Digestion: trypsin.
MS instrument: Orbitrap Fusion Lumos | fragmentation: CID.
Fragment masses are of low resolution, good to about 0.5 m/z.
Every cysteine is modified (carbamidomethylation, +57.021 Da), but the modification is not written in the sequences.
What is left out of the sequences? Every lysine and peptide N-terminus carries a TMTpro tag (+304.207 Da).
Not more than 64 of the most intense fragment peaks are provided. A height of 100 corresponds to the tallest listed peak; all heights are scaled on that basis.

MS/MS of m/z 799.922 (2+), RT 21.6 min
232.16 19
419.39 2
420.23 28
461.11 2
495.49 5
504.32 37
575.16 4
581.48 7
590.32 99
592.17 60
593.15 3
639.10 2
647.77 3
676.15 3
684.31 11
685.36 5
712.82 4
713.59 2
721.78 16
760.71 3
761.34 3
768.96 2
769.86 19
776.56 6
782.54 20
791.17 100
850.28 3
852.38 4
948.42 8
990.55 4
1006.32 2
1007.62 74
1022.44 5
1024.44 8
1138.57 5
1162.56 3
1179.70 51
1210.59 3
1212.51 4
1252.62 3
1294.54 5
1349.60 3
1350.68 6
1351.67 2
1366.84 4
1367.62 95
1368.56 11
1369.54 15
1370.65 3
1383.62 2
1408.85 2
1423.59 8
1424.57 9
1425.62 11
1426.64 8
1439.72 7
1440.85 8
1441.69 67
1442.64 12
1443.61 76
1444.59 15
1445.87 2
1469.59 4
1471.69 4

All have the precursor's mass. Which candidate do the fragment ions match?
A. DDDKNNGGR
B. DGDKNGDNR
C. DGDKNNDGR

Candidate C: DGDKNNDGR. Count the b and y ions that match: 8 for A, 12 for B and 16 for C.

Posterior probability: 99%
Marked peaks:
232.16	y2
461.11	y4
575.16	y5
1007.62	y6
504.32	y6++
1179.70	y8
590.32	y8++
420.23	b1
592.17	b3
1024.44	b4
1138.57	b5
1252.62	b6
1367.62	b7
684.31	b7++
1424.57	b8
990.55	y6-NH3
1162.56	y8-NH3
1006.32	b4-H2O
1349.60	b7-H2O
1350.68	b7-NH3
791.17	parent-H2O++
593.15	b3 isotope
1351.67	b7-NH3 isotope
1368.56	b7 isotope